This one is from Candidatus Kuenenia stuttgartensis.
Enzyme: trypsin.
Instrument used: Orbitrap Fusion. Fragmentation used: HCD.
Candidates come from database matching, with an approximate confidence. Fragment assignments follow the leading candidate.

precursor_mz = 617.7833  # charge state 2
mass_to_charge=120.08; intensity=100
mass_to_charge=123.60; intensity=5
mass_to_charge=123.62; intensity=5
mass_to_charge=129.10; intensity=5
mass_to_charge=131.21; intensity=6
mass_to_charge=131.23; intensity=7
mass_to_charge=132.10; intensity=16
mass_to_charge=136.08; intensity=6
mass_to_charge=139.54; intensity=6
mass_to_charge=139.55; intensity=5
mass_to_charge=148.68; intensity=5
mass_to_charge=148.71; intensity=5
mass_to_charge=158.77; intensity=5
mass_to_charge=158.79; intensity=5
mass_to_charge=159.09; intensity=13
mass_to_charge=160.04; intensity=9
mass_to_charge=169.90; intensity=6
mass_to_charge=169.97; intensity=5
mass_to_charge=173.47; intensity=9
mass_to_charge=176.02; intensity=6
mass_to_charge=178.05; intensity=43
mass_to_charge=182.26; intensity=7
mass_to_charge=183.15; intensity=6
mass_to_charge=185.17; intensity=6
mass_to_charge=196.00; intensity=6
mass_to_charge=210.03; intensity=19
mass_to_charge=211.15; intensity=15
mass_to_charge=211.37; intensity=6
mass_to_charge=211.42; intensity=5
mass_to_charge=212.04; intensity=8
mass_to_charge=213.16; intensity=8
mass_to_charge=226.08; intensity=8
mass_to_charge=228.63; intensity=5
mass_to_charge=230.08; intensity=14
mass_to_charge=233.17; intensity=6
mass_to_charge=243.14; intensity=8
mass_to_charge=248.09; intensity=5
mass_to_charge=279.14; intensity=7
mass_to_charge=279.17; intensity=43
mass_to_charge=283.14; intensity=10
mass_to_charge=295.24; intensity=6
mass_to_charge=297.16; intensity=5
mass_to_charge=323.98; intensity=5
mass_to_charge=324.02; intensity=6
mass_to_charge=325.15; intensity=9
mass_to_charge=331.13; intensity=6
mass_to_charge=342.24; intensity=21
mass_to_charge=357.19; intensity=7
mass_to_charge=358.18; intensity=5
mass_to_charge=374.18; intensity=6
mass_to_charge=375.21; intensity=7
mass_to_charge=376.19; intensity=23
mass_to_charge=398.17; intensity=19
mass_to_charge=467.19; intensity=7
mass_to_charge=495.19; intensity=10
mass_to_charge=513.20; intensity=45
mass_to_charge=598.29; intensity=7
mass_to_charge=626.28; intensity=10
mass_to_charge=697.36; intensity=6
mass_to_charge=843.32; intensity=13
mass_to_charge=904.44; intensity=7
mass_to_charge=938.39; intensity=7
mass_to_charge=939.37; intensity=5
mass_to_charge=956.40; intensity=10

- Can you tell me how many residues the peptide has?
  The peptide has 11 residues.

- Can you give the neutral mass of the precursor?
  By the relation M = (m/z − 1.00728) × 2, M is 1233.552 Da.

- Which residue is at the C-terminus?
  L/I, leucine or isoleucine.

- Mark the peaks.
  132.10 y1, 279.17 y2, 904.44 y8, 230.08 b2, 331.13 b3, 843.32 b8, 956.40 b9, 467.19 b5-H2O, 938.39 b9-H2O, 939.37 b9-NH3, 283.14 int PGQ, 376.19 int DIF, 398.17 int PGQD, 513.20 int PGQDD, 626.28 int PGQDDI, 120.08 imm. F

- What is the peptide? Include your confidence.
  NDTPGQDDIFL
Match confidence: 99%
Next best: none close

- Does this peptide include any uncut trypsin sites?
  None were missed.

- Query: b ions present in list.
  b2, b3, b8 and b9.